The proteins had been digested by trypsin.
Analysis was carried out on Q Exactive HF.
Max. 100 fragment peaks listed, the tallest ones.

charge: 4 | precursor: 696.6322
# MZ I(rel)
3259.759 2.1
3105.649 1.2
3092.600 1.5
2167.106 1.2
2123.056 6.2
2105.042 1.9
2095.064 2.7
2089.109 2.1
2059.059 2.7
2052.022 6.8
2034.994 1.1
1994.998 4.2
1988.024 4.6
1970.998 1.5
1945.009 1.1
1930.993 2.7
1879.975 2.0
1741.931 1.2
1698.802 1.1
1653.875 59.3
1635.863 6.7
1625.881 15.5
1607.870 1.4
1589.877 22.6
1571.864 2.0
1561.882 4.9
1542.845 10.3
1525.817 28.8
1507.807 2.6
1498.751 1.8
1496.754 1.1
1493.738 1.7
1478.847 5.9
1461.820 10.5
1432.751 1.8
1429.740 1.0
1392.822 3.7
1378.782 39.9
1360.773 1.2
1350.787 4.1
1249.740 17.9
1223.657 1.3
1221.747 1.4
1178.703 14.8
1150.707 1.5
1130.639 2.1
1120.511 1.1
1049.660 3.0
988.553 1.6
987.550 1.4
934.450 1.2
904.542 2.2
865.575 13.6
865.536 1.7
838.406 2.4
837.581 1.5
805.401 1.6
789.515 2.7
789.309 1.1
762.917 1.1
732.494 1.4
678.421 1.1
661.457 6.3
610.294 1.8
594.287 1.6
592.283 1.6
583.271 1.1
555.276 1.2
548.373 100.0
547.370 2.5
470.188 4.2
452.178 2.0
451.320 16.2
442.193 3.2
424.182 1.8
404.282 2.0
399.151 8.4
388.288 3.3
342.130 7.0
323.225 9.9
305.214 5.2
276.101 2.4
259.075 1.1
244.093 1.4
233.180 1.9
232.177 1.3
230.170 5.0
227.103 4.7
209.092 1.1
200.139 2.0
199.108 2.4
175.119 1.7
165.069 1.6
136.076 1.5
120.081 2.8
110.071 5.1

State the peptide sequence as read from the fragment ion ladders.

The precursor m/z of 696.6322 at charge 4+ translates to a neutral mass of 2782.500 Da.

y series, C-terminal end first, starting from the mass of water plus a proton (19.018):
y1 451.320: +432.302 = K(+304.21)
y2 548.373: +97.053 = P
y3 661.457: +113.084 = L/I
y4 732.494: +71.037 = A
y5 789.515: +57.021 = G
y6 904.542: +115.027 = D
y8 1130.639: +226.097 = a gap that fits E + P (order open)
From the final y ion to the whole peptide (MH+): 1652.87 = an unassigned stretch

In the b series, reading runs from the N-terminus and begins at a proton (1.007):
b2 865.575: +864.568 = a gap that fits K(+304.21) + Q, after taking off the terminal +304.21 (order open)
b4 1049.660: +184.085 = a gap that fits P + S (order open)
b5 1178.703: +129.043 = E
b6 1249.740: +71.037 = A
b7 1378.782: +129.042 = E
b8 1525.817: +147.035 = M(+15.99)
b9 1653.875: +128.058 = Q
b11 1879.975: +226.100 = a gap that fits E + P (order open)
b12 1994.998: +115.023 = D
b13 2052.022: +57.024 = G
b14 2123.056: +71.034 = A
Remainder from the last b ion to MH+ minus water: 642.44 = an unassigned stretch

From these steps alone: [gap 864.568][gap 184.085]EAEM(ox)Q[gap 226.100]DGALPK(tmtpro). I and L are not distinguished.

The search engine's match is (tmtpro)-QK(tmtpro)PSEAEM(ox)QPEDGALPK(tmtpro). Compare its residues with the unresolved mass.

(tmtpro)-QK(tmtpro) weighs 864.568, for the gap of 864.568.
PS weighs 184.085, for the gap of 184.085.
PE weighs 226.095, for the gap of 226.100.
Peptide mass: 2782.499 Da (calculated).

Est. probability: 0.99
Ion assignments: PE-CO internal at 199.108, PE-H2O internal at 209.092, PE internal at 227.103, DGA internal at 244.093, M(ox)Q internal at 276.101, tag ion at 305.214, PED internal at 342.130, PEDG internal at 399.151, y1 at 451.320, QPED internal at 470.188, y2 at 548.373, PEDGAL internal at 583.271, y3 at 661.457, y4 at 732.494, y5 at 789.515, a2 at 837.581, b2 at 865.575, y6 at 904.542, b4 at 1049.660, y8 at 1130.639, a5 at 1150.707, b5 at 1178.703, a6 at 1221.747, b6 at 1249.740, a7 at 1350.787, b7-H2O at 1360.773, b7 at 1378.782, b8-CH4SO at 1461.820, b8-H2O at 1507.807, b8 at 1525.817, b9-CH4SO at 1589.877, a9 at 1625.881, b9-H2O at 1635.863, b9 at 1653.875, b11 at 1879.975, b12-CH4SO at 1930.993, b13-CH4SO at 1988.024, b12 at 1994.998, b13-NH3 at 2034.994, b13 at 2052.022, b14-CH4SO at 2059.059, a14 at 2095.064, b14-H2O at 2105.042, b14 at 2123.056